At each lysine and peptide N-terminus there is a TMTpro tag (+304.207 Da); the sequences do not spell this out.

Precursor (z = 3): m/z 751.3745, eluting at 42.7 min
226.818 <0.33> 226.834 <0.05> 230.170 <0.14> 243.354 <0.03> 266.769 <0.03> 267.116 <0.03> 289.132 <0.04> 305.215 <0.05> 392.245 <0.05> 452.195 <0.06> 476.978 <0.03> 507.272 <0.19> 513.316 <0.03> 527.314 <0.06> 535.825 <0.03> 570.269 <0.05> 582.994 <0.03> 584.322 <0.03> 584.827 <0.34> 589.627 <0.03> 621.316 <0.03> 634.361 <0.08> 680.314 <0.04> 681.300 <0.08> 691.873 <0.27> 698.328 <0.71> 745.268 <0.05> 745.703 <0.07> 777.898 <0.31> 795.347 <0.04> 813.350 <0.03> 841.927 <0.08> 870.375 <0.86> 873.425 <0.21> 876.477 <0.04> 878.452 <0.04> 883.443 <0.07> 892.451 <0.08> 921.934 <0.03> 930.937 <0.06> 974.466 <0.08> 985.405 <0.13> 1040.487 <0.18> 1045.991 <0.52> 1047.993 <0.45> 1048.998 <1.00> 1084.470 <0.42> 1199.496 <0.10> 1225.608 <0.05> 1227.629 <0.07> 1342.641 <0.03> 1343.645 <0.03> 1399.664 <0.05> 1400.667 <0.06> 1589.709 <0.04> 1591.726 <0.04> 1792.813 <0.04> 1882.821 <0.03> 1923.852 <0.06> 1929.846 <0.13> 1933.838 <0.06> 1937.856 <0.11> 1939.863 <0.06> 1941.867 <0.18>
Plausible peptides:
* SDNKDVDGDQTYMR (confidence 99%)
Modified residues: only the fixed ones
Formula: C81[13C]14H152N22[15N]4O34S
Calculated monoisotopic mass: 2251.1036 Da
Precursor mass error: -0.9 ppm
Cleavages seen: 11 of 13
Cleavage: one end was not made by the enzyme
Interpreted peaks: 289.132 y2-NH3 | 305.215 whole tag | 392.245 b1 | 452.195 y3-NH3 | 507.272 b2 | 527.314 b4++ | 570.269 y4 | 584.827 b5++ | 621.316 b3 | 634.361 b6++ | 680.314 y5-H2O | 681.300 y5-NH3 | 691.873 b7++ | 698.328 y5 | 745.703 prec-NH3+++ | 777.898 b9++ | 795.347 y6-H2O | 813.350 y6 | 841.927 b10++ | 870.375 y7 | 873.425 y12++ | 883.443 b11-H2O++ | 892.451 b11++ | 921.934 y13-H2O++ | 930.937 y13++ | 985.405 y8 | 1084.470 y9 | 1199.496 y10

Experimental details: The peptides come from proteins digested with trypsin. For these measurements the instrument was Orbitrap Fusion Lumos.